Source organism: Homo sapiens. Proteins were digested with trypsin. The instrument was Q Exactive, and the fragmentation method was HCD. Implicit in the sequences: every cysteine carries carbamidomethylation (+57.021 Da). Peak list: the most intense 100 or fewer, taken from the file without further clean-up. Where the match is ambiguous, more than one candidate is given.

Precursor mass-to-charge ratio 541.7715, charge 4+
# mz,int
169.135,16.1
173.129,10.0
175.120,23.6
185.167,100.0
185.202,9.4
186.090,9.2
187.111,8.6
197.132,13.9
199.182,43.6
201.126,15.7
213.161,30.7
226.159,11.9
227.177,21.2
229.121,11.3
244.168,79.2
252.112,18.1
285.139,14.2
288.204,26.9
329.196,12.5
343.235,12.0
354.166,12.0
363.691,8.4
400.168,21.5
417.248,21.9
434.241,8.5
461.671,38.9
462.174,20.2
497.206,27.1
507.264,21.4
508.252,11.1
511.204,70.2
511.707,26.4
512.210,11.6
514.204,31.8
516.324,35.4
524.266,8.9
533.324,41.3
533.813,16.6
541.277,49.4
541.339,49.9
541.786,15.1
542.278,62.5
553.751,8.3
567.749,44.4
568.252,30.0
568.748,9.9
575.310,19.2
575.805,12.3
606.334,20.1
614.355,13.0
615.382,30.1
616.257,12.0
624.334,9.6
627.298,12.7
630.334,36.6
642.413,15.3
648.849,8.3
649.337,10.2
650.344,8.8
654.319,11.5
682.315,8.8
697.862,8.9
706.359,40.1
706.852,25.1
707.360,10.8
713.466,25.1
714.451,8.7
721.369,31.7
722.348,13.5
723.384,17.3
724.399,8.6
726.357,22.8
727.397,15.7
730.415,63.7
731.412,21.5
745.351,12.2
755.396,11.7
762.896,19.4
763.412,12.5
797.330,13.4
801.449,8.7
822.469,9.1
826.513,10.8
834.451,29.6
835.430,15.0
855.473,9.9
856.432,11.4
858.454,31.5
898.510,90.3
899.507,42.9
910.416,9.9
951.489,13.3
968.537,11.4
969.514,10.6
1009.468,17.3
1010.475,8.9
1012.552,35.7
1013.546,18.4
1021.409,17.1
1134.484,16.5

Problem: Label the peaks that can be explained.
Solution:
* 461.67 = b8(2+)
* 462.17 = b8(2+) M+1
* 507.26 = y4
* 511.20 = b9(2+)
* 511.71 = b9(2+) M+1
* 512.21 = b9(2+) M+2
* 567.75 = b10(2+)
* 568.25 = b10(2+) M+1
* 568.75 = b10(2+) M+2
* 606.33 = y5
* 721.37 = y6
* 722.35 = b13(2+)
* 834.45 = y7
* 1009.47 = b18(2+)
* 1012.55 = y9-H2O
* 1021.41 = b9
* 1134.48 = b10

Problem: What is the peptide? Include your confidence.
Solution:
#1 SHNDEHSDVLPVLDVCSLK (secure)

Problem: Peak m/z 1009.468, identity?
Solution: m/z 1009.468 is labelled b18(2+), which refers to the first 18 residues (SHNDEHSDVLPVLDVCSL), charge 2+.

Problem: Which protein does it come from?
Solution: E3 ubiquitin-protein ligase UBR5 (UBR5, O95071), residues 1927 to 1945.